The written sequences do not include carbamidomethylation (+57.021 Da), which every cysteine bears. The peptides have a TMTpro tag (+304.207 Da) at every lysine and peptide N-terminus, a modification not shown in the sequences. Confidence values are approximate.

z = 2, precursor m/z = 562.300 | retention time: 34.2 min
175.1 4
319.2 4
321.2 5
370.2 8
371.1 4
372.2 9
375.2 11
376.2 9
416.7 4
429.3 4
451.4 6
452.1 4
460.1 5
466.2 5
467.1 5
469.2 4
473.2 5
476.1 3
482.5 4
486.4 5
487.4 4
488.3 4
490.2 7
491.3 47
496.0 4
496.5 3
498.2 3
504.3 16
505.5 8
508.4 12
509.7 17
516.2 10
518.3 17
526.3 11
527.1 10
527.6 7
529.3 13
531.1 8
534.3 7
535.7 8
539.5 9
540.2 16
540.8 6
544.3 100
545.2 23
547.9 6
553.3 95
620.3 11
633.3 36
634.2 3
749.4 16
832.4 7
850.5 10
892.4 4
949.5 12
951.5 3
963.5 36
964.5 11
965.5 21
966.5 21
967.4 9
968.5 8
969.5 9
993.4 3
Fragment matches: y1 at 175.1, y3 at 375.2, y4 at 504.3, y5 at 633.3, b1 at 376.2, b2 at 491.3, b3 at 620.3, b4 at 749.4, b5 at 850.5, b6 at 949.5, b2-18 at 473.2, b5-18 at 832.4, prec-18(2+) at 553.3, y5 isotope at 634.2
Leading candidate: ADEETVR
How sure: 0.99
PTMs: only the fixed ones
Molecular formula: C40[13C]7H79N11[15N]2O18
Backbone bonds with an ion: 6 of 6

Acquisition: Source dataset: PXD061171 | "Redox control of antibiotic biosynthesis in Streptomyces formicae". Sample species: Streptomyces formicae. Sample details: material: whole-cell biomass; medium: SFM agar; time: 5 days growth. Protein cleavage by trypsin. Spectra were recorded on Orbitrap Eclipse using CID fragmentation. Expect fragment mass errors of up to 0.5 m/z.